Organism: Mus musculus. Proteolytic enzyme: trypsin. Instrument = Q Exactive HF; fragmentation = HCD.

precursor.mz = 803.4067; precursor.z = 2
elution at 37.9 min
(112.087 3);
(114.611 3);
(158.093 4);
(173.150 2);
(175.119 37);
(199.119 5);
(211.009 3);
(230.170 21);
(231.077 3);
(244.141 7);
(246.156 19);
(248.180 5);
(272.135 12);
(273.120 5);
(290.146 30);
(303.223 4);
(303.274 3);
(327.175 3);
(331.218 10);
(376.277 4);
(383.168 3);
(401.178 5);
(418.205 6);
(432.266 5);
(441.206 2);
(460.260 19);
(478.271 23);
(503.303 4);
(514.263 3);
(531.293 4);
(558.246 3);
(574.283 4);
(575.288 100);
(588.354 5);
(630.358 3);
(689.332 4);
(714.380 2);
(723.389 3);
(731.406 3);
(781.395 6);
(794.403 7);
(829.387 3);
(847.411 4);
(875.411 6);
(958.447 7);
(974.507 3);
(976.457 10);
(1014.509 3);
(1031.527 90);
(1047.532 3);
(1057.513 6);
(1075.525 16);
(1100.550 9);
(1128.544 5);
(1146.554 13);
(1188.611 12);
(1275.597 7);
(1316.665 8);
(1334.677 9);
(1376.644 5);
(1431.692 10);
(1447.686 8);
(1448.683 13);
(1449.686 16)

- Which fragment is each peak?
  175.119: y1 +R
290.146: y2 +N[+0.9840]
418.205: y3 +Q
531.293: y4 +I
630.358: y5 +V
731.406: y6 +T
974.507: y8 +GW
1031.527: y9 +G
1146.554: y10 +N[+0.9840]
1275.597: y11 +E
331.218: b1 +[+229.1629]-T
460.260: b2 +E
575.288: b3 +N[+0.9840]
689.332: b5 +GG
875.411: b6 +W
976.457: b7 +T
1075.525: b8 +V
1188.611: b9 +I
1316.665: b10 +Q
1431.692: b11 +N[+0.9840]
158.093: y1-17
272.135: y2-18
273.120: y2-17
401.178: y3-17
514.263: y4-17
714.380: y6-17
1014.509: y9-17
1128.544: y10-18
958.447: b7-18
1057.513: b8-18
303.223: a1
432.266: a2
847.411: a6
1047.532: a8
794.403: prec-18^2+
112.087: immonium R-17
230.170: tag ion

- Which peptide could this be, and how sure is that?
  [+229.1629]-TEN[+0.9840]GGWTVIQN[+0.9840]R (confidence 0.99)

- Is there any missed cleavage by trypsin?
  No site was missed.

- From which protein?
  Fibrinogen beta chain (Fgb, Q8K0E8), residues 264 to 275.

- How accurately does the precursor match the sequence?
  Error in ppm: -0.6 (calculated m/z 803.4071).

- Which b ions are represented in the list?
  b1, b2, b3, b5, b6, b7, b8, b9, b10 and b11.